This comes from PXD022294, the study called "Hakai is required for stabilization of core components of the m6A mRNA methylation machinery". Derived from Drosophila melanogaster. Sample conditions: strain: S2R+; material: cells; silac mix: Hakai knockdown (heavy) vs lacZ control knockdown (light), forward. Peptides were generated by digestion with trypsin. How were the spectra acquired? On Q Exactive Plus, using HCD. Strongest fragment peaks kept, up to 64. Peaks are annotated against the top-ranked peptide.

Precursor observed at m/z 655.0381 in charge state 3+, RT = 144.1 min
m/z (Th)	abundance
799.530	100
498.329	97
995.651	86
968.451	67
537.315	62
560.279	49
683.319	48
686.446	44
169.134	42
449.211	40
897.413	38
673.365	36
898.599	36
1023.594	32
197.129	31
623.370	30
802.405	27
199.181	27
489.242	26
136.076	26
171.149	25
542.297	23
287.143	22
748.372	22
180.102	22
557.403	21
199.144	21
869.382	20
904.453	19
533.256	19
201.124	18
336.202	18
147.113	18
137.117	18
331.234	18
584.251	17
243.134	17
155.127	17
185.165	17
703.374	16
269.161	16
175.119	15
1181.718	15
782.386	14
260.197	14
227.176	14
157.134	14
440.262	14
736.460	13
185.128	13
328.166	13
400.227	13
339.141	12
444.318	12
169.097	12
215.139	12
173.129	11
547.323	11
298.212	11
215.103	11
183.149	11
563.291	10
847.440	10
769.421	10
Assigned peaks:
| m/z | ion |
|---|---|
| 799.530 | y7 |
| 498.329 | y9^2 |
| 995.651 | y9 |
| 968.451 | b9 |
| 683.319 | b6 |
| 686.446 | y6 |
| 449.211 | b8^2 |
| 897.413 | b8 |
| 898.599 | y8 |
| 197.129 | b2-CH4SO |
| 199.181 | internal IL-CO |
| 171.149 | internal VV-CO |
| 557.403 | y5 |
| 199.144 | internal VV |
| 904.453 | b9-CH4SO |
| 533.256 | b10^2 |
| 147.113 | y1 |
| 331.234 | y3 |
| 584.251 | b5 |
| 243.134 | internal LQ(+0.98) |
| 1181.718 | y11 |
| 782.386 | b7 |
| 260.197 | y2 |
| 227.176 | internal IL |
| 157.134 | internal LA-CO |
| 185.128 | internal LA |
| 444.318 | y4 |
| 169.097 | internal AP |
| 215.139 | internal LQ(+0.98)-CO |
| 298.212 | internal ILA |
| 215.103 | internal VD |
Hits:
- IM(+15.99)HGEVVDAPVLQ(+0.98)ILAIK	very high, 98%
Elemental formula: C89H151N21O26S
Calculated mass: 1962.0860 Da
Mass error: +3.3 ppm
Explained intensity: 57%
Backbone bonds with an ion: 13 of 17
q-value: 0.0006
Source protein: Replication protein A 70 kDa DNA-binding subunit (RPA1, Q24492)
Protein positions: 14-31
Protein's organism: Drosophila melanogaster
Residues the ladder does not order: I1-E5